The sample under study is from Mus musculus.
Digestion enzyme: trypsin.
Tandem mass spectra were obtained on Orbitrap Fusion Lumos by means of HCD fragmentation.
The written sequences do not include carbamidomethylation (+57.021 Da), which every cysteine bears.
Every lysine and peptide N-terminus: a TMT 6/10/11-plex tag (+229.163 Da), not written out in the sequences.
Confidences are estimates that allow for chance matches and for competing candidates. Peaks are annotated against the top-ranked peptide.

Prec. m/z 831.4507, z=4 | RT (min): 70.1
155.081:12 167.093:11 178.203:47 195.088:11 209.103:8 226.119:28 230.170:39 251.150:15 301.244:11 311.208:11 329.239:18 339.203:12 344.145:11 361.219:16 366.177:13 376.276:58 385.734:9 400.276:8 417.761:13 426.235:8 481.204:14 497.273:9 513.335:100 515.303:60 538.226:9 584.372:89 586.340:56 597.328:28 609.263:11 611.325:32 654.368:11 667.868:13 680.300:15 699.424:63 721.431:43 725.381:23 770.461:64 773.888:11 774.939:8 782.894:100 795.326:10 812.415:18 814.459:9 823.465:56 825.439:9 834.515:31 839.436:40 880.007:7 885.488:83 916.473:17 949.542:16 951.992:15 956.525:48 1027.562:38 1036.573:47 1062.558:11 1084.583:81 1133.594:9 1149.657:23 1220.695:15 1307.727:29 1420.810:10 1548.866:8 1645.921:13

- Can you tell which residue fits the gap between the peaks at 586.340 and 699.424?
  The residue mass of leucine or isoleucine (L/I) is 113.084, which matches the gap of 113.084.

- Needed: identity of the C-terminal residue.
  It is lysine (K).

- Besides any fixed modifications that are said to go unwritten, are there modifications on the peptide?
  Yes. What should be reported: deamidation on N7.

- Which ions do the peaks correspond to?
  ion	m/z
int(PG)	155.081
int(GH-CO)	167.093
int(GH)	195.088
int(HA)	209.103
int(PGA)	226.119
intact tag	230.170
int(HL)	251.150
a1	301.244
b1	329.239
int(LPGA)	339.203
int(LDD)	344.145
y4++	361.219
int(HLD)	366.177
y1	376.276
b2	400.276
y5++	417.761
int(PGALS)	426.235
int(HLDD)	481.204
int(PGALSA)	497.273
y2	513.335
b3	515.303
y3	584.372
b4	586.340
b11++	611.325
y10++	654.368
b12++	667.868
b5	699.424
y4	721.431
b13++	725.381
b6	770.461
b14-H2O++	773.888
y13++	774.939
b14++	782.894
y14-H2O++	814.459
y14++	823.465
y5	834.515
b15++	839.436
y15++	880.007
b7	885.488
b17++	916.473
y6	949.542
b18++	951.992
b8	956.525
b9	1027.562
y7	1036.573
b10	1084.583
y8	1149.657
y9	1220.695
y10	1307.727
y11	1420.810
y13	1548.866
y14	1645.921

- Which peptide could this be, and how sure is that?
  VADALAN[+0.9840]AAGHLDDLPGALSALSDLHAHK (prob. 99%)